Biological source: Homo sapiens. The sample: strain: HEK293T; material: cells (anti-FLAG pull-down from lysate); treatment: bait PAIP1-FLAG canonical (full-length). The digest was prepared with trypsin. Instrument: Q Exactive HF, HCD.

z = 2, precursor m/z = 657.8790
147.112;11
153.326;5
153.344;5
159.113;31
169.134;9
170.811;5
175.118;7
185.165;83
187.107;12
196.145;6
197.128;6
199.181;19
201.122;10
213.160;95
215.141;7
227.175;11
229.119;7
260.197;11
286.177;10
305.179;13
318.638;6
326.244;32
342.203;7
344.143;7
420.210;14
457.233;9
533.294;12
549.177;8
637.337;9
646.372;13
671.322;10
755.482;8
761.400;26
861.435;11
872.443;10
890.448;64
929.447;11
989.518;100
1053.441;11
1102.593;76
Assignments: y1 147.112 | y3 305.179 | y4 420.210 | y5 533.294 | y6 646.372 | y7 761.400 | y8 890.448 | y9 989.518 | y10 1102.593 | b2 213.160 | b3 326.244 | y2-NH3 187.107 | y8-H2O 872.443 | a2 185.165 | int(LI-CO) 199.181 | int(VE-CO) 201.122 | int(LI) 227.175 | int(VE) 229.119 | int(IVE) 342.203 | int(VED) 344.143
Candidates:
- VLIVEDIIDTGK	0.99
Formula: C59H103N13O20 | Monoisotopic mass: 1313.7442 Da | Mass error: -0.6 ppm | Matched intensity: 77% | Protein: Hypoxanthine-guanine phosphoribosyltransferase (HPRT1, P00492) | Position in protein: 130-141 | Order not fixed by the main ion series: V1-L2, T10-G11